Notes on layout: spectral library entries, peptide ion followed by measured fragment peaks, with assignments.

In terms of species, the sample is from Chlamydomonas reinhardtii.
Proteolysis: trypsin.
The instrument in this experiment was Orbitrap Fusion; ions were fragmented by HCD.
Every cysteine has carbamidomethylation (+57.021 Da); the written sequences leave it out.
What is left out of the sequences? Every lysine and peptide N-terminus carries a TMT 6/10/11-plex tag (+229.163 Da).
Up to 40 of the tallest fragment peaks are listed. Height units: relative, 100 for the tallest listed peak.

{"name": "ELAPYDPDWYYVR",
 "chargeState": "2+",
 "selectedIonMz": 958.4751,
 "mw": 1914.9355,
 "ions": [[106.550, 2], [110.939, 2], [136.076, 3, "Imm-Y"], [159.092, 7, "Imm-W"], [173.463, 3], [173.482, 3], [175.119, 9, "y(1)+"], [213.087, 3, "internal DP"], [230.171, 13, "whole tag"], [257.161, 2, "y(2)-NH3+"], [331.218, 9, "a(1)+"], [350.149, 2, "internal WY"], [359.213, 31, "b(1)+"], [376.150, 3, "internal PYD"], [399.166, 3, "internal PDW"], [420.223, 3, "y(3)-NH3+"], [437.252, 2, "y(3)+"], [444.302, 7, "a(2)+"], [472.298, 35, "b(2)+"], [515.339, 7, "a(3)+"], [534.236, 2], [543.335, 50, "b(3)+"], [562.230, 3, "internal PDWY"], [588.232, 2, "internal PYDPD"], [600.311, 3, "y(4)+"], [640.389, 2, "b(4)+"], [725.291, 2, "internal PDWYY"], [786.395, 51, "y(5)+"], [803.450, 4, "b(5)+"], [859.462, 2], [918.478, 59, "b(6)+"], [949.979, 2], [981.443, 2, "y(7)-NH3+"], [998.475, 100, "y(7)+"], [1113.511, 3, "y(8)+"], [1130.557, 16, "b(8)+"], [1276.564, 2, "y(9)+"], [1373.618, 18, "y(10)+"], [1444.651, 5, "y(11)+"], [1557.729, 2, "y(12)+"]]}
Est. probability: 0.99

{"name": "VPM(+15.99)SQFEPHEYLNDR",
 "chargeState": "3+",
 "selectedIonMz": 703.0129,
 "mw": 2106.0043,
 "ions": [[120.081, 60, "Imm-F"], [173.478, 28], [175.119, 52, "y(1)+"], [230.170, 83, "whole tag"], [248.182, 31], [301.245, 20, "a(1)+"], [329.238, 54, "b(1)+"], [343.254, 21], [376.276, 60], [473.724, 27, "y(7)++"], [504.339, 29], [522.247, 42, "y(8)++"], [571.368, 21], [573.339, 34], [641.851, 49], [660.038, 22], [660.363, 32, "b(4)+"], [664.365, 40], [672.375, 58], [680.337, 45, "y(5)+"], [680.892, 35], [681.392, 65], [681.687, 46], [693.882, 45], [694.375, 53], [724.422, 23, "b(5)-CH4SO+"], [788.419, 24, "b(5)+"], [809.380, 48, "y(6)+"], [842.440, 26], [860.486, 43], [900.494, 22], [946.436, 32, "y(7)+"], [948.369, 49], [977.032, 23], [1000.530, 32, "b(7)-CH4SO+"], [1043.491, 100, "y(8)+"], [1064.537, 31, "b(7)+"], [1246.650, 24], [1248.686, 39], [1250.669, 28]]}
Est. probability: 0.99